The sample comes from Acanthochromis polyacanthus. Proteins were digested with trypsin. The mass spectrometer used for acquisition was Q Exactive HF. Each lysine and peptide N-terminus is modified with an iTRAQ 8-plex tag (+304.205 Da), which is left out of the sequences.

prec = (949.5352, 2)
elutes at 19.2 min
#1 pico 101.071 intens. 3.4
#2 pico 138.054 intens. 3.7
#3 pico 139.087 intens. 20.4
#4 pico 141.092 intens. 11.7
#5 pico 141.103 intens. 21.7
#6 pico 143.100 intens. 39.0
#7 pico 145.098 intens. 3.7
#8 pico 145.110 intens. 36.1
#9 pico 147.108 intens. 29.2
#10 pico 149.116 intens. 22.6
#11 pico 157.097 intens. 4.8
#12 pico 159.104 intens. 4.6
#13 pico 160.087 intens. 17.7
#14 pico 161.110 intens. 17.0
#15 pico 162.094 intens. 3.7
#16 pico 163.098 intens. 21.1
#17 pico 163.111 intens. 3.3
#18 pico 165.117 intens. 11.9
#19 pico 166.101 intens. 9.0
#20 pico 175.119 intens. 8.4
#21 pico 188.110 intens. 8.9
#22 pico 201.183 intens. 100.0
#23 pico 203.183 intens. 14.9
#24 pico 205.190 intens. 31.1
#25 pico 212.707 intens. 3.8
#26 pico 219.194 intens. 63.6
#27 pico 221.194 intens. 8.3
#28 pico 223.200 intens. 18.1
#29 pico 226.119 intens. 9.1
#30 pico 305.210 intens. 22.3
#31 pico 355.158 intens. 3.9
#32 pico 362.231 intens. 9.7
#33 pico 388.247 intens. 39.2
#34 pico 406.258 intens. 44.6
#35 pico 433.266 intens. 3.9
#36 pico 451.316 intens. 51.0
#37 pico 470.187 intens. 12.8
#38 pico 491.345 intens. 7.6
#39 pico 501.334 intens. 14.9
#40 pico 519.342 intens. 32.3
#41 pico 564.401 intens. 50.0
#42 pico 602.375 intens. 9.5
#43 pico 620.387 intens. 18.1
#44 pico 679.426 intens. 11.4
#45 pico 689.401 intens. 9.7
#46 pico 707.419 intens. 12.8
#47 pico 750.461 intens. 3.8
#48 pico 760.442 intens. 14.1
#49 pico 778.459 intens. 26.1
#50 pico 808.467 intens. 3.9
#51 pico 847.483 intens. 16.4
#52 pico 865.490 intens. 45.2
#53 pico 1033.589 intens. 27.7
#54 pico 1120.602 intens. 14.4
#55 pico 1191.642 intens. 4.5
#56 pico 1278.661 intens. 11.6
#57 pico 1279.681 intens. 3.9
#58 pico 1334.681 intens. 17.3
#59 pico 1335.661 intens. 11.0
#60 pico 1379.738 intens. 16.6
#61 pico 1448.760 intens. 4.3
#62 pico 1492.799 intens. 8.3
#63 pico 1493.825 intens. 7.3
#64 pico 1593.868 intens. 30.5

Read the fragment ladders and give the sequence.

At charge 2+, a precursor m/z of 949.5352 gives a neutral mass of 1897.056 Da.

From the C-terminus, the y series, with water plus one proton (19.018) as its origin:
y1 451.316: +432.298 = K(+304.21)
y2 564.401: +113.085 = L/I
y3 679.426: +115.025 = D
y4 808.467: +129.041 = E
y6 1033.589: +225.122 = a gap consistent with P + Q
y7 1120.602: +87.013 = S
y8 1191.642: +71.040 = A
y9 1278.661: +87.019 = S
y11 1492.799: +214.138 = a gap consistent with L/I + T
Spacing between the final y ion and MH+: 405.26 = T with the terminal +304.21

The b series goes from the N-terminus, and its starting value is a proton (1.007):
b1 406.258: +405.251 = T with the terminal +304.21
b2 519.342: +113.084 = L/I
b3 620.387: +101.045 = T
b4 707.419: +87.032 = S
b5 778.459: +71.040 = A
b6 865.490: +87.031 = S
b ion 1334.681: +469.191 = residues not identified by this step
Last b ion to whole peptide (MH+, less water): 545.37 = a gap consistent with K(+304.21) + L/I

Partial sequence: TLTSAS[225.122 Da]EDLK. L = Leu or Ile.

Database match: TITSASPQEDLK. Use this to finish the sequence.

The gap of 225.122 is PQ, calculated 225.111.
Whole peptide: calculated 1897.062 Da, measured 1897.056.

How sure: high
Peak assignments: Q immonium (101.071), whole tag (305.210), PQE internal (355.158), b1+ (406.258), y1+ (451.316), PQED internal (470.187), a2+ (491.345), b2-H2O+ (501.334), b2+ (519.342), y2+ (564.401), b3-H2O+ (602.375), b3+ (620.387), y3+ (679.426), b4-H2O+ (689.401), b4+ (707.419), a5+ (750.461), b5-H2O+ (760.442), b5+ (778.459), y4+ (808.467), b6-H2O+ (847.483), b6+ (865.490), y6+ (1033.589), y7+ (1120.602), y8+ (1191.642), y9+ (1278.661), b10+ (1334.681), y10+ (1379.738), y11+ (1492.799)